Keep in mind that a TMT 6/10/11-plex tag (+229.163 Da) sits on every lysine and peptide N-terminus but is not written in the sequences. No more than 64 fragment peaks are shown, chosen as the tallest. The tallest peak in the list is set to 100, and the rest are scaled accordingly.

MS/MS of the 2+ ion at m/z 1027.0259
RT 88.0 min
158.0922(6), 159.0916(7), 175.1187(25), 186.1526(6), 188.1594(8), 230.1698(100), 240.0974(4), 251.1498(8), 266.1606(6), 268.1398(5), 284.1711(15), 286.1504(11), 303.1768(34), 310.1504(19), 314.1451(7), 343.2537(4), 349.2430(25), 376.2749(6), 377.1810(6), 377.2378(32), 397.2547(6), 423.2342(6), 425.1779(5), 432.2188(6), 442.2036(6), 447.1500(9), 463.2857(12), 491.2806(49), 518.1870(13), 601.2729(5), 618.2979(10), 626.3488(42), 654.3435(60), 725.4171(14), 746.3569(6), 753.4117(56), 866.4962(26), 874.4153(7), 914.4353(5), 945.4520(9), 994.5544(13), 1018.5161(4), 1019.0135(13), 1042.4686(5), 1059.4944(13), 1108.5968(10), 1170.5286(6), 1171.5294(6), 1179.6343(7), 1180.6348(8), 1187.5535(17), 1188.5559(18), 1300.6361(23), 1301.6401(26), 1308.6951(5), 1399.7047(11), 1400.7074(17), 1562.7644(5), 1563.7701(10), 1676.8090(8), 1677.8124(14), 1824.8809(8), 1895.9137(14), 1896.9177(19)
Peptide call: FNYVIQNAQQWEQR (prob. 99%)
Molecular formula: C90[13C]4H138N25[15N]O26 | Calculated mass: 2052.0380 Da | Cleavages seen: 13 of 13 | Protein: Muscle-specific protein 300 kDa (Msp300, M9MRD1)
Assigned peaks: {"y1": 175.1187, "y2": 303.1768, "y3": 432.2188, "y4": 618.2979, "y5": 746.3569, "y6": 874.4153, "y7": 945.4520, "y8": 1059.4944, "y9": 1187.5535, "y10": 1300.6361, "y11": 1399.7047, "y12": 1562.7644, "y13": 1676.8090, "b1": 377.2378, "b2": 491.2806, "b3": 654.3435, "b4": 753.4117, "b5": 866.4962, "b6": 994.5544, "b7": 1108.5968, "b8": 1179.6343, "y1-NH3": 158.0922, "y2-NH3": 286.1504, "y4-NH3": 601.2729, "y8-NH3": 1042.4686, "y9-NH3": 1170.5286, "a1": 349.2430, "a2": 463.2857, "a3": 626.3488, "a4": 725.4171, "p-NH3^2": 1018.5161, "int. QNA": 314.1451, "int. NYV": 377.1810, "int. QNAQ": 442.2036, "W immonium": 159.0916, "intact tag": 230.1698, "y9-NH3+i": 1171.5294, "b8+i": 1180.6348, "y9+i": 1188.5559, "y10+i": 1301.6401, "y11+i": 1400.7074, "y12+i": 1563.7701, "y13+i": 1677.8124}

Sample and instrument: Origin (species): Drosophila melanogaster. Experimental condition: run type: fraction series; strain: w1118; material: thorax (skeletal muscle), male; mixed conditions: age 1 week and 8 weeks; fraction: 6. The protease here was trypsin. Acquired on Orbitrap Fusion with HCD.